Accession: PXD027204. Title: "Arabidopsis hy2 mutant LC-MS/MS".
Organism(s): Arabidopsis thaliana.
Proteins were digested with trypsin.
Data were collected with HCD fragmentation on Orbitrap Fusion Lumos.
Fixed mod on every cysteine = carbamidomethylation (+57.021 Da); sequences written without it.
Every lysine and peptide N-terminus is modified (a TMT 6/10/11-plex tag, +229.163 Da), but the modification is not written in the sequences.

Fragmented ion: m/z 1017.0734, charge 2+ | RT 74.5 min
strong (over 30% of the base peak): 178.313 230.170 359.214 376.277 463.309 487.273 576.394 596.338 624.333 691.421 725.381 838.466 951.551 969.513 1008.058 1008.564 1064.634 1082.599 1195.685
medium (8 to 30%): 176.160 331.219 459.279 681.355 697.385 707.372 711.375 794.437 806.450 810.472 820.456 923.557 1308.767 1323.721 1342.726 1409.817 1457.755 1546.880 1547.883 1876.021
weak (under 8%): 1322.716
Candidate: EQHTLIIYDDLSK - confident
Mods: only the fixed ones; Chemical formula: C86[13C]8H151N19[15N]2O28; Precursor error: +3.7 ppm; Matched intensity: 89%; Backbone bonds with an ion: 12 of 12; Protein: ATP synthase subunit alpha, chloroplastic (atpA, P56757); Precursor neutral mass: 2032.132 Da; Stretches of unproven order: none
Fragment annotation:
mz,ion
230.17,tag ion
331.22,a1
359.21,b1
376.28,y1
459.28,a2
463.31,y2
487.27,b2
576.39,y3
596.34,a3
624.33,b3
691.42,y4
697.39,a4
707.37,b4-18
725.38,b4
806.45,y5
810.47,a5
820.46,b5-18
838.47,b5
923.56,a6
951.55,b6
969.51,y6
1008.56,precursor-17^2
1064.63,b7
1082.60,y7
1195.69,y8
1308.77,y9
1342.73,b9
1409.82,y10
1457.76,b10
1546.88,y11
1547.88,y11+i